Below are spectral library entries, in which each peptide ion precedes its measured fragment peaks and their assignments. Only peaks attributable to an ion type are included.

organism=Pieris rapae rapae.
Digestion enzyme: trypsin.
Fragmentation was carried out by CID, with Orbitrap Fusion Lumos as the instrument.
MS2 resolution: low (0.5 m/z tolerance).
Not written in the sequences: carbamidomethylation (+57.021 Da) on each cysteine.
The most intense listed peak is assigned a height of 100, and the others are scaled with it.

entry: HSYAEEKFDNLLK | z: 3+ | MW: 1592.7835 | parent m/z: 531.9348
# mass;Relative [%];Annotation
439.4;15.0;y(7)²⁺
487.3;19.1;y(4)
496.9;12.0;b(8)²⁺
503.9;80.9;y(8)²⁺
526.0;100.0;precursor-H2O³⁺
570.1;11.8;b(5)-H2O
588.2;40.9;b(5)
589.2;13.9;b(5) 13C
602.3;18.2;y(5)
668.0;11.7;b(11)²⁺
685.5;13.7;y(11)²⁺
717.1;20.7;b(6)
729.0;34.6;y(12)²⁺
749.3;37.2;y(6)
750.3;16.3;y(6) 13C
//
How sure: very high

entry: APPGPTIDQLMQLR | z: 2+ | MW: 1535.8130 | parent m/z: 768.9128
# mass;Relative [%];Annotation
420.1;15.2;b(5)
608.0;13.8;y(10)²⁺
685.0;85.6;y(12)²⁺
733.4;100.0;y(13)²⁺
759.4;43.6;precursor-H2O²⁺
1214.5;15.9;y(10)
1368.6;51.7;y(12)
1369.6;38.4;y(12) 13C
//
How sure: very high